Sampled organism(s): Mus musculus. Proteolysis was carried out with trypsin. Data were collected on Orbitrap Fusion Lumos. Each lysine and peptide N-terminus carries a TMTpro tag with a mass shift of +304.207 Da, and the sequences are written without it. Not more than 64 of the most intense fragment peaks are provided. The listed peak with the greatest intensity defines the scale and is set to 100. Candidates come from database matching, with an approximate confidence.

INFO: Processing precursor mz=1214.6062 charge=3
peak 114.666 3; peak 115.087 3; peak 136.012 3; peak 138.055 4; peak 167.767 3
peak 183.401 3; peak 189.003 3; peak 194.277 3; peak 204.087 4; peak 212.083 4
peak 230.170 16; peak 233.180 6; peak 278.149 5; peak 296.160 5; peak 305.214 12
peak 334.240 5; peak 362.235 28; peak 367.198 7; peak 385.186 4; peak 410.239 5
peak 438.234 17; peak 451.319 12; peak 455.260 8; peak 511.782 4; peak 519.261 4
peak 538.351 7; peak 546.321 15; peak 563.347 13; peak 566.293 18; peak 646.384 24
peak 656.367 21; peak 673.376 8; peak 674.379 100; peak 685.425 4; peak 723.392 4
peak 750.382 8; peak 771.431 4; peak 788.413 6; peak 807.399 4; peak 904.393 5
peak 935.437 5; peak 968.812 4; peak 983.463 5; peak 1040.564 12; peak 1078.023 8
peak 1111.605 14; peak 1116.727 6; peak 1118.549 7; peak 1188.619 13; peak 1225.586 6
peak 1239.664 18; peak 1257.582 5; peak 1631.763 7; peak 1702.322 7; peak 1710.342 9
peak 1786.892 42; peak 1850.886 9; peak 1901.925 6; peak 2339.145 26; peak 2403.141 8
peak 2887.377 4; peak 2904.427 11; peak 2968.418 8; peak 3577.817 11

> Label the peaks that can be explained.
y1: 451.319
y2: 538.351
y3: 685.425
y8: 1188.619
y10^2+: 723.392
y13: 1850.886
y14^2+: 983.463
y19: 2403.141
y25: 2968.418
b1: 362.235
b3: 546.321
b4: 674.379
b5: 771.431
b8: 1040.564
b9: 1111.605
b10: 1239.664
y13-CH4SO: 1786.892
y14-CH4SO: 1901.925
y19-CH4SO: 2339.145
y20-NH3^2+: 1257.582
y25-CH4SO: 2904.427
b4-H2O: 656.367
a1: 334.240
a4: 646.384
int. PPT-H2O: 278.149
int. PPT: 296.160
int. PPTA: 367.198
int. PPTAA: 438.234
int. PPTAAQ: 566.293
tag ion: 305.214

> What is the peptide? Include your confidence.
- GPSQPPTAAQPSGPVN[Deamidated]M[Oxidation]EETRPEGGYFSK: 95%

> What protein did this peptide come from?
PALM2-AKAP2 fusion protein (Pakap, O54931), residues 871 to 899.

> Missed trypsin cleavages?
No missed cleavages.